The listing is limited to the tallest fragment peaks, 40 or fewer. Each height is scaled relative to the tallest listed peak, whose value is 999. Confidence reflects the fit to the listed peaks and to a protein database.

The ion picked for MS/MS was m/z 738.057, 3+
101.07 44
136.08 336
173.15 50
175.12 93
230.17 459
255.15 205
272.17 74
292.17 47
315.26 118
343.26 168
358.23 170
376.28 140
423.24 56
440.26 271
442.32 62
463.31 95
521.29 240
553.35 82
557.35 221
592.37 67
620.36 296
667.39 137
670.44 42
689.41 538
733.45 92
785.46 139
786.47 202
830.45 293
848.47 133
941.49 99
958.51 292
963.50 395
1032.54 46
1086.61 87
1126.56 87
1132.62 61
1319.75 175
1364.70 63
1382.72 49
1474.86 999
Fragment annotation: 101.07 = a1, 136.08 = imm(Y), 175.12 = y1, 230.17 = tag ion, 255.15 = y2-NH3, 272.17 = y2, 423.24 = y4-NH3, 440.26 = y4, 553.35 = y5, 667.39 = y6, 830.45 = y7, 941.49 = y8-NH3, 958.51 = y8, 1364.70 = b9-H2O, 1382.72 = b9
Leading candidate: QYVIDDYK(tmt)QYNLPAPR (probable)
Elemental formula: C99[13C]4H155N24[15N]O29
Calculated mass: 2211.1527 Da
Explained intensity: 35%
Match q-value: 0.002
Species: Cupriavidus necator
Observed mass: 2211.149 Da
Order taken from the database: Q1-K8, P13-A14

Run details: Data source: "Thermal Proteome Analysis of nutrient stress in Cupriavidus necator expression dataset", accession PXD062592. Species of origin: Cupriavidus necator H16. Experimental condition: strain: H16; material: cells. Digest: trypsin. The mass spectrometer was Q Exactive. These are deconvoluted peaks, so an ion of higher charge, the precursor included, can appear at its 1+ m/z.